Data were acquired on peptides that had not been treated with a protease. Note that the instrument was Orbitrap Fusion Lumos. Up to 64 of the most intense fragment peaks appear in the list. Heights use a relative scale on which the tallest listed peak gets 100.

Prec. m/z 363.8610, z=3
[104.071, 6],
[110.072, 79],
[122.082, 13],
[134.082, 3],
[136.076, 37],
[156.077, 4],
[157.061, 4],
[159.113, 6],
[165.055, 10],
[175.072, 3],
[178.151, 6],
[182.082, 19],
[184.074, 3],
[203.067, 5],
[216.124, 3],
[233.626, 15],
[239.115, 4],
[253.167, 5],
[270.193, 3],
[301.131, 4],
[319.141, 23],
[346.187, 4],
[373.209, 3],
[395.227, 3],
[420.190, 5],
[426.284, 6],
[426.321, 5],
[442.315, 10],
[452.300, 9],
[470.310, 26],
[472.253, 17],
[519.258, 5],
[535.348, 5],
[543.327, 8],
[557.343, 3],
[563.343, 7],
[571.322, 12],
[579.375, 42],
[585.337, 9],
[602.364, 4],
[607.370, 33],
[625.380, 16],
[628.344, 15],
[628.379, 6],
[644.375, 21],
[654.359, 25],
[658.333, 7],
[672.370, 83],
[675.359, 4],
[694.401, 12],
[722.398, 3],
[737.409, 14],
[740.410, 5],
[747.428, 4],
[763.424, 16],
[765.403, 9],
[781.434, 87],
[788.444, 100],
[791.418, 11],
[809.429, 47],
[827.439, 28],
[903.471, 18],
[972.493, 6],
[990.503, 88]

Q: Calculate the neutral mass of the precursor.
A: It comes to 1088.561 Da, via (m/z − 1.00728) × 3.

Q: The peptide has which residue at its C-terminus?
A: Tyrosine, Y.

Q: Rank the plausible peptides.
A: VSDLRVTHY
Match probability: 99%

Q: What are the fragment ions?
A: y6 at 788.44; y8 at 990.50; imm(H) at 110.07; imm(Y) at 136.08; internal LRVT at 470.31; y2 at 319.14; y1 at 182.08; y7 at 903.47; internal SDLR at 472.25; b5 at 571.32; a5 at 543.33; y5-NH3 at 658.33; y8-H2O at 972.49; a2 at 159.11; y3 at 420.19; y4 at 519.26; y5 at 675.36; y2-H2O at 301.13

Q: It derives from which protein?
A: Phosphatidylinositol 4-phosphate 3-kinase C2 domain-containing subunit beta (PIK3C2B, O00750), residues 945 to 953.

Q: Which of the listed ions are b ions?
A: b5.

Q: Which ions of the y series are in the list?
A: y1, y2, y3, y4, y5, y6, y7 and y8.

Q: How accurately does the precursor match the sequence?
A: From the calculated m/z, 363.8611, an error of -0.3 ppm follows.